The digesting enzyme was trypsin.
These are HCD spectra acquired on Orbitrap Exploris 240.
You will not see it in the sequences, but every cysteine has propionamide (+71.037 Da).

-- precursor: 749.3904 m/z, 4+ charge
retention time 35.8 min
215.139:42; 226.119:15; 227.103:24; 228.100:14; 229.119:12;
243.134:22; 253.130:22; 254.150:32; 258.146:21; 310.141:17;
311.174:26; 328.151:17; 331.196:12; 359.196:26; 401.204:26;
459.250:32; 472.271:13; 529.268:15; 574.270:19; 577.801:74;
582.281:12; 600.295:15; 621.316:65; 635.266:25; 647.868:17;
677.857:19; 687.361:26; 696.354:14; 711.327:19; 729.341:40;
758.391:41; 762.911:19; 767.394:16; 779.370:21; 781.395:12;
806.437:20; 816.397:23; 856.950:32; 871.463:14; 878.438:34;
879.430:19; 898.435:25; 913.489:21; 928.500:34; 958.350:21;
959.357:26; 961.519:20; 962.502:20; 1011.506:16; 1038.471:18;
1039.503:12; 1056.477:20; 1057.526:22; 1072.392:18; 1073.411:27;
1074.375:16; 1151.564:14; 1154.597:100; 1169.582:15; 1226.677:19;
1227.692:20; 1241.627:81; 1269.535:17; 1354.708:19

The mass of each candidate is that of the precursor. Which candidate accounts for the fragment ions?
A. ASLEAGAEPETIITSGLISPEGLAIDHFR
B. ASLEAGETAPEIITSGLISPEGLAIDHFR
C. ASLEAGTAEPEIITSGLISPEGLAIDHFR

Chosen: A (ASLEAGAEPETIITSGLISPEGLAIDHFR).

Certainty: very strong, 99%
Fragment ions:
- y3, 459.25
- y4, 574.27
- y5, 687.36
- y6, 758.39
- y7, 871.46
- y8, 928.50
- y9, 1057.53
- y10, 1154.60
- y10 2+, 577.80
- y11, 1241.63
- y11 2+, 621.32
- y12, 1354.71
- y12 2+, 677.86
- y14 2+, 762.91
- y15 2+, 806.44
- y16 2+, 856.95
- y17 2+, 913.49
- b4, 401.20
- b6, 529.27
- b7, 600.30
- b8, 729.34
- b11, 1056.48
- b12, 1169.58
- y18-NH3 2+, 961.52
- b3-H2O, 254.15
- b7-H2O, 582.28
- b8-H2O, 711.33
- b11-H2O, 1038.47
- b12-H2O, 1151.56
- TI internal, 215.14
- EP internal, 227.10
- ID internal, 229.12
- LE internal, 243.13
- SGL internal, 258.15
- PET-H2O internal, 310.14
- PET internal, 328.15